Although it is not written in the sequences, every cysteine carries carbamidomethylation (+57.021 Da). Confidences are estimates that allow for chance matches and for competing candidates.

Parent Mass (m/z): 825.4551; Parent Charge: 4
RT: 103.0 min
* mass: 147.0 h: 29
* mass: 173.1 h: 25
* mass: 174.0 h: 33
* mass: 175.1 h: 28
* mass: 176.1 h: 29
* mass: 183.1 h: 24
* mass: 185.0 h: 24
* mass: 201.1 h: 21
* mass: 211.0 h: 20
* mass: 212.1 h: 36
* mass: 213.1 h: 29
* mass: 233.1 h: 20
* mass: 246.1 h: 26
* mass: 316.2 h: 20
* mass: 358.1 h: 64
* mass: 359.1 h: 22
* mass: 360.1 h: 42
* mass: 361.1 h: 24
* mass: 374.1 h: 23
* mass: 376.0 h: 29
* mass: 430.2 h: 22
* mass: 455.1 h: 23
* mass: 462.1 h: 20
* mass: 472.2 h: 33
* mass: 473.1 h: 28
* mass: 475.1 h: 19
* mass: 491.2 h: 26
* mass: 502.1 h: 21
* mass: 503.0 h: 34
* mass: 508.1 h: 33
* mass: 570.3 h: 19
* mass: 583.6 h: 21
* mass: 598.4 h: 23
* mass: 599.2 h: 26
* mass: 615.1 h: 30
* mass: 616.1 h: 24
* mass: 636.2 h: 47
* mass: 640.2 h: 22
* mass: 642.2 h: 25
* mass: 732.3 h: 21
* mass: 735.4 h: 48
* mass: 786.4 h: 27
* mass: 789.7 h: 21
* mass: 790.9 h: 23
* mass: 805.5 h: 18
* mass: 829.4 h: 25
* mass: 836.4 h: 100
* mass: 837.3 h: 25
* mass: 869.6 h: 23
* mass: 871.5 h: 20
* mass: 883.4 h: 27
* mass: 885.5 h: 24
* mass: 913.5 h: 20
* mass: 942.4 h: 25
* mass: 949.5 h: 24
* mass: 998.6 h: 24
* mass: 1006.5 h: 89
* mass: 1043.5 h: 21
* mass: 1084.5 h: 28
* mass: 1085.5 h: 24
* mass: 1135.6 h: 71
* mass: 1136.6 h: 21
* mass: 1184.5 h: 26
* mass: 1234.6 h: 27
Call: LPAFGETLLLELEKDPGLQVEGLTVQYLGR
How sure: 99%
Mods: none
Elemental formula: C151H244N36O46
Precursor mass error: +1.6 ppm
Matched intensity: 37%
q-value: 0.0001
Stretches of unproven order: L1-P2, A3-L8, L10-E11, L12-Q19, L28-G29
Annotated peaks:
* mass: 147.0 h: 29 annotation: ?
* mass: 173.1 h: 25 annotation: y3^2
* mass: 174.0 h: 33 annotation: ?
* mass: 175.1 h: 28 annotation: y1
* mass: 176.1 h: 29 annotation: ?
* mass: 183.1 h: 24 annotation: a2
* mass: 185.0 h: 24 annotation: ?
* mass: 201.1 h: 21 annotation: ?
* mass: 211.0 h: 20 annotation: b2
* mass: 212.1 h: 36 annotation: ?
* mass: 213.1 h: 29 annotation: ?
* mass: 233.1 h: 20 annotation: ?
* mass: 246.1 h: 26 annotation: ?
* mass: 316.2 h: 20 annotation: ?
* mass: 358.1 h: 64 annotation: ?
* mass: 359.1 h: 22 annotation: ?
* mass: 360.1 h: 42 annotation: ?
* mass: 361.1 h: 24 annotation: ?
* mass: 374.1 h: 23 annotation: ?
* mass: 376.0 h: 29 annotation: ?
* mass: 430.2 h: 22 annotation: ?
* mass: 455.1 h: 23 annotation: ?
* mass: 462.1 h: 20 annotation: ?
* mass: 472.2 h: 33 annotation: ?
* mass: 473.1 h: 28 annotation: ?
* mass: 475.1 h: 19 annotation: ?
* mass: 491.2 h: 26 annotation: y4-NH3
* mass: 502.1 h: 21 annotation: ?
* mass: 503.0 h: 34 annotation: ?
* mass: 508.1 h: 33 annotation: y4
* mass: 570.3 h: 19 annotation: ?
* mass: 583.6 h: 21 annotation: ?
* mass: 598.4 h: 23 annotation: ?
* mass: 599.2 h: 26 annotation: ?
* mass: 615.1 h: 30 annotation: ?
* mass: 616.1 h: 24 annotation: ?
* mass: 636.2 h: 47 annotation: y5
* mass: 640.2 h: 22 annotation: ?
* mass: 642.2 h: 25 annotation: ?
* mass: 732.3 h: 21 annotation: ?
* mass: 735.4 h: 48 annotation: y6
* mass: 786.4 h: 27 annotation: ?
* mass: 789.7 h: 21 annotation: ?
* mass: 790.9 h: 23 annotation: ?
* mass: 805.5 h: 18 annotation: ?
* mass: 829.4 h: 25 annotation: b8
* mass: 836.4 h: 100 annotation: y7
* mass: 837.3 h: 25 annotation: y7 M+1
* mass: 869.6 h: 23 annotation: ?
* mass: 871.5 h: 20 annotation: ?
* mass: 883.4 h: 27 annotation: ?
* mass: 885.5 h: 24 annotation: ?
* mass: 913.5 h: 20 annotation: ?
* mass: 942.4 h: 25 annotation: b9
* mass: 949.5 h: 24 annotation: y8
* mass: 998.6 h: 24 annotation: ?
* mass: 1006.5 h: 89 annotation: y9
* mass: 1043.5 h: 21 annotation: ?
* mass: 1084.5 h: 28 annotation: ?
* mass: 1085.5 h: 24 annotation: ?
* mass: 1135.6 h: 71 annotation: y10
* mass: 1136.6 h: 21 annotation: y10 M+1
* mass: 1184.5 h: 26 annotation: b11
* mass: 1234.6 h: 27 annotation: y11

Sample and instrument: The proteins underwent trypsin digestion. Peptide fragmentation: HCD. Fragments were measured at unit resolution, so match them within 0.5 m/z.